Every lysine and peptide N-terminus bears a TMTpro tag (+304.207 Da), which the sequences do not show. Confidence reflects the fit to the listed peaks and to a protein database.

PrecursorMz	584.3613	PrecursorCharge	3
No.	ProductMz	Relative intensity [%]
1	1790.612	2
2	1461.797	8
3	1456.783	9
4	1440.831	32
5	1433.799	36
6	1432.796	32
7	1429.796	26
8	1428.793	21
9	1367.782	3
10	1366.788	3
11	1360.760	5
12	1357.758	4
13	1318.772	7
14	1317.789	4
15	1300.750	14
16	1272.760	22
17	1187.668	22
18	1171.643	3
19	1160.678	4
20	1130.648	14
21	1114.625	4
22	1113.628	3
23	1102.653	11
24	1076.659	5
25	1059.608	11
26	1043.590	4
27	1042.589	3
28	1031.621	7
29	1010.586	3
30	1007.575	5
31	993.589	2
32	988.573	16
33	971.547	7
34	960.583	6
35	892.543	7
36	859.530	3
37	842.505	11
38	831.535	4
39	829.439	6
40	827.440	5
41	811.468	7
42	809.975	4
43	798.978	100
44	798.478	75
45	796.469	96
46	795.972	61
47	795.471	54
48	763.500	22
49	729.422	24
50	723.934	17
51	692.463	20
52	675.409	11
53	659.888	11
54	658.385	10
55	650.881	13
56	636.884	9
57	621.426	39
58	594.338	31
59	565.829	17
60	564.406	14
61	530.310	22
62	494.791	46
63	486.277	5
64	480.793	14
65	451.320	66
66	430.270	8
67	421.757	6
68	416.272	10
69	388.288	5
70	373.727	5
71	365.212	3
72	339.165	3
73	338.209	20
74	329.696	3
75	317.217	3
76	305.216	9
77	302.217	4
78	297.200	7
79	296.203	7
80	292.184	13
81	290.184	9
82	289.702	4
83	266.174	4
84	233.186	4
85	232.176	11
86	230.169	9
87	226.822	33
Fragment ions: 451.320 y1 +K, 564.406 y2 +L, 621.426 y3 +G, 692.463 y4 +A, 763.500 y5 +A, 892.543 y6 +E, 1076.659 y8 +AL, 675.409 b3 +VRD, 338.209 b3++, 373.727 b4++ +A, 859.530 b5 +L, 430.270 b5++, 988.573 b6 +E, 494.791 b6++, 1059.608 b7 +A, 530.310 b7++, 1130.648 b8 +A, 565.829 b8++, 1187.668 b9 +G, 594.338 b9++, 1300.750 b10 +L, 650.881 b10++, 658.385 b3-NH3, 329.696 b3-NH3++, 729.422 b4-NH3, 365.212 b4-NH3++, 842.505 b5-NH3, 421.757 b5-NH3++, 971.547 b6-NH3, 486.277 b6-NH3++, 1042.589 b7-NH3, 1113.628 b8-NH3, 831.535 a5, 960.583 a6, 1031.621 a7, 1102.653 a8, 1272.760 a10, 305.216 tag ion, 1043.590 b7-NH3 isotope, 1114.625 b8-NH3 isotope
Top hit: VRDALEAAGLK
Match probability: 0.99
Modified residues: only the fixed ones | Monoisotopic mass: 1750.0598 Da | Error: +1.3 ppm | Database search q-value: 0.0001 | Stretches of unproven order: V1-D3

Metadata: The proteins had been digested by trypsin. Acquired on Orbitrap Fusion Lumos.